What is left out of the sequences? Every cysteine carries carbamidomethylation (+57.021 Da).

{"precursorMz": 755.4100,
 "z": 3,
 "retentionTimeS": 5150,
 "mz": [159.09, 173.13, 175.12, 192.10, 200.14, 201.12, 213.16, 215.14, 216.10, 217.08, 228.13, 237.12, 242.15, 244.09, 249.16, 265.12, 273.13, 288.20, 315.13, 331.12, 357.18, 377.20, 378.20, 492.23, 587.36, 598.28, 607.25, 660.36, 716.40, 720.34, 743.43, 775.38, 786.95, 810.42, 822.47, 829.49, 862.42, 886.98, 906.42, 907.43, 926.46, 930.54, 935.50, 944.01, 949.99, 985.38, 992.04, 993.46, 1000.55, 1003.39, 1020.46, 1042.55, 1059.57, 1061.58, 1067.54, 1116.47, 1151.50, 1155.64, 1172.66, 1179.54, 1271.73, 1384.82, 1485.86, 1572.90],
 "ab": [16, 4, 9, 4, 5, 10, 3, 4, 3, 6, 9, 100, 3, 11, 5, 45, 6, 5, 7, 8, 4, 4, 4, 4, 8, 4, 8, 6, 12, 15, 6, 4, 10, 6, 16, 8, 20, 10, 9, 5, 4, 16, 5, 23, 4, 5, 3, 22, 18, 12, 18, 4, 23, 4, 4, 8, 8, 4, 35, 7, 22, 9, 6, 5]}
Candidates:
1. TYINEASTLVLETLENGIRK, 99%
Modified residues: none; Formula: C99H166N26O34; Intensity explained: 63%; Backbone bonds with an ion: 14 of 19; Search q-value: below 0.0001; Residues the ladder does not order: T1-Y2, N16-K20
Identified fragments:
200.14  y3-NH3++
213.16  internal LV
215.14  internal TL
216.10  internal NE-CO
228.13  internal IN
237.12  a2
244.09  internal NE
265.12  b2
315.13  internal NEA
357.18  internal INE
378.20  b3
587.36  y5
716.40  y6
743.43  y13++
786.95  y14++
822.47  y15++
829.49  y7
886.98  y16++
930.54  y8
935.50  y17-NH3++
944.01  y17++
992.04  y18-NH3++
1000.55  y18++
1042.55  y9-NH3
1059.57  y9
1155.64  y10-NH3
1172.66  y10
1271.73  y11
1384.82  y12
1485.86  y13
1572.90  y14
Probable co-eluting peptide: TDNWMSDWWLR, 2+, precursor 755.33. Ions: y1 175.12, b2 217.08, y2 288.20, b3 331.12, y4 660.36, y5 775.38, y6 862.42, y7 993.46, y8 1179.54

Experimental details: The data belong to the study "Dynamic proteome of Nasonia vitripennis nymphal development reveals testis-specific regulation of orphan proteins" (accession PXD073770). The analysed material came from Nasonia vitripennis. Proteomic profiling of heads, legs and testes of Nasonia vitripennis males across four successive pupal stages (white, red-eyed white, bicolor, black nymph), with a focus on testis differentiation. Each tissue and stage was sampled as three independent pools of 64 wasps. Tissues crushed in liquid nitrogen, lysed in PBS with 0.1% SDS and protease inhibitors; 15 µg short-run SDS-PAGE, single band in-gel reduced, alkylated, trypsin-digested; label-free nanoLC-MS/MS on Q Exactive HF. Proteins were proteolysed with trypsin. The measurements were made on Q Exactive HF.